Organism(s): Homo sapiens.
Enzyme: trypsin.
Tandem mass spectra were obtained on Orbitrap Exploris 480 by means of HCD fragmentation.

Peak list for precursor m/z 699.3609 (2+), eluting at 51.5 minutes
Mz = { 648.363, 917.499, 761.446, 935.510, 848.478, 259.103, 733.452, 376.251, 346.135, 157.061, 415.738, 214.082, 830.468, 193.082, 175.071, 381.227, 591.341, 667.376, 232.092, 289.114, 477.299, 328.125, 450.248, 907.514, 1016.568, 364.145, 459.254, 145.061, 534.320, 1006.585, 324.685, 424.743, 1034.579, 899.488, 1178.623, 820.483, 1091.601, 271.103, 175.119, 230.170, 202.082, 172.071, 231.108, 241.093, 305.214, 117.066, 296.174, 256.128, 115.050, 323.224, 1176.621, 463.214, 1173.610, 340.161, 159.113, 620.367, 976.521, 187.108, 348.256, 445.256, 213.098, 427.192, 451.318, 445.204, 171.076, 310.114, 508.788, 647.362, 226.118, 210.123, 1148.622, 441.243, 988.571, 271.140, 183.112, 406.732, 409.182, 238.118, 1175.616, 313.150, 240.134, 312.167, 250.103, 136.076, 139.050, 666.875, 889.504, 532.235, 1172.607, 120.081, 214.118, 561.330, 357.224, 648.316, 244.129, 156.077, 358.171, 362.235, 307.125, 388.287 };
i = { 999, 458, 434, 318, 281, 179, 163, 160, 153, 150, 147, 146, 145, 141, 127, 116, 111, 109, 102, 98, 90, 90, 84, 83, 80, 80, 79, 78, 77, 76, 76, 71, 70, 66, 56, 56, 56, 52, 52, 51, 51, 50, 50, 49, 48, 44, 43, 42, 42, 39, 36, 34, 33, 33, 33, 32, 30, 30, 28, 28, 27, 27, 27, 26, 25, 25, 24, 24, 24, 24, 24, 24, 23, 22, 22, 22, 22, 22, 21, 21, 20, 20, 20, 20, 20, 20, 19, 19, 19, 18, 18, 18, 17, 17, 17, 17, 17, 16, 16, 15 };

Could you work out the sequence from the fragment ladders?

A precursor at m/z 699.3609 with charge 2+ means a neutral mass of 1396.707 Da.

Start at 19.018 (water plus a proton) and follow the y series from the C-terminus:
y2 193.082: +174.064 = perhaps S + S
y3 250.103: +57.021 = G
y4 307.125: +57.022 = G
y5 364.145: +57.020 = G
y6 463.214: +99.069 = V
Whole peptide (MH+) minus the last y ion: 934.50 = a gap of unknown composition

b series, read from the N-terminus, starting from a proton (1.007):
b1 376.251: +375.244 = A with the terminal +304.21
b2 477.299: +101.048 = T
b3 534.320: +57.021 = G
b4 591.341: +57.021 = G
b5 648.363: +57.022 = G
b6 761.446: +113.083 = L/I
b7 848.478: +87.032 = S
b8 935.510: +87.032 = S
b9 1034.579: +99.069 = V
b10 1091.601: +57.022 = G
b11 1148.622: +57.021 = G
Last b ion to MH+ minus water: 231.08 = a gap (could be A + C(+57.02), in either order)

What the steps support is [+304.2071]-ATGGGLSSVGGG<gap 174.064>; they leave the rest open. Mass does not tell L from I, so L stands for either.

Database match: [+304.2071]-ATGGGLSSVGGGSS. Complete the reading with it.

174.064: SS, 174.064 by calculation
Total: 1396.712 Da calculated, 1396.707 Da from the precursor.

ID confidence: confident
Explained peaks: b(5) 648.363 | b(8)-H2O 917.499 | b(6) 761.446 | b(8) 935.510 | b(7) 848.478 | internal-GGGS 259.103 | a(6) 733.452 | b(1) 376.251 | y(5)-H2O 346.135 | b(7)-H2O 830.468 | y(2) 193.082 | y(2)-H2O 175.071 | b(4) 591.341 | y(3)-H2O 232.092 | y(4)-H2O 289.114 | b(2) 477.299 | a(8) 907.514 | b(9)-H2O 1016.568 | y(5) 364.145 | internal-GS 145.061 | b(3) 534.320 | a(9) 1006.585 | b(9) 1034.579 | a(7) 820.483 | b(10) 1091.601 | internal-GGS 202.082 | internal-GGG 172.071 | whole tag 305.214 | internal-GS-CO 117.066 | internal-GG 115.050 | y(6) 463.214 | internal-SV-CO 159.113 | a(5) 620.367 | internal-SV 187.108 | a(1) 348.256 | y(6)-H2O 445.204 | internal-SVG-H2O 226.118 | b(11) 1148.622 | internal-VGGG 271.140 | y(3) 250.103 | y(7)-H2O 532.235 | internal-VGG 214.118 | internal-SVG 244.129 | y(4) 307.125